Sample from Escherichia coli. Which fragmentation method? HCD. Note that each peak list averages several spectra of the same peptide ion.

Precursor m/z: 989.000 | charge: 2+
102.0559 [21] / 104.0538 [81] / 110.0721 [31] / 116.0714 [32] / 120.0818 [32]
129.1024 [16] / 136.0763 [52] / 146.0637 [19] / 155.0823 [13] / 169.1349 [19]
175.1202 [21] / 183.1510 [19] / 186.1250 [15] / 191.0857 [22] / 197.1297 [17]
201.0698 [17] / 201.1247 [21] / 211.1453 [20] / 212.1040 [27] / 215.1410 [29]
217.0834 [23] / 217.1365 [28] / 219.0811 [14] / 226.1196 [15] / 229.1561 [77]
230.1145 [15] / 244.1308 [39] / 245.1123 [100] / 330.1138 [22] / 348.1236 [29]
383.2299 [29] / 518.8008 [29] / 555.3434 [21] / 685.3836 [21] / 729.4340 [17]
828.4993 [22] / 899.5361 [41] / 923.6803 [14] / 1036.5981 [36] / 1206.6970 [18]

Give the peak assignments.
102.0559 → immonium E
104.0538 → immonium M
110.0721 → immonium H
136.0763 → immonium Y
175.1202 → y1
191.0857 → a2
201.0698 → b2-H2O
217.0834 → int SE
219.0811 → b2
330.1138 → b3-H2O
348.1236 → b3
518.8008 → y9²⁺
685.3836 → y12²⁺
729.4340 → y6
828.4993 → y7
899.5361 → y8
1036.5981 → y9
1206.6970 → y11

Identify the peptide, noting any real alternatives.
{"MSEM[Oxidation]IYGIHAVQALLER": "99%"}

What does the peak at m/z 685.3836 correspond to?
The m/z 685.3836 peak is y12²⁺, meaning the last 12 residues (YGIHAVQALLER), charge 2+.

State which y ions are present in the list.
y1, y6, y7, y8, y9, y11 and y12.

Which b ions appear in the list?
b2 and b3.

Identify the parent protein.
23S rRNA (guanosine-2'-O-)-methyltransferase RlmB (rlmB, P63177), residues 1 to 17.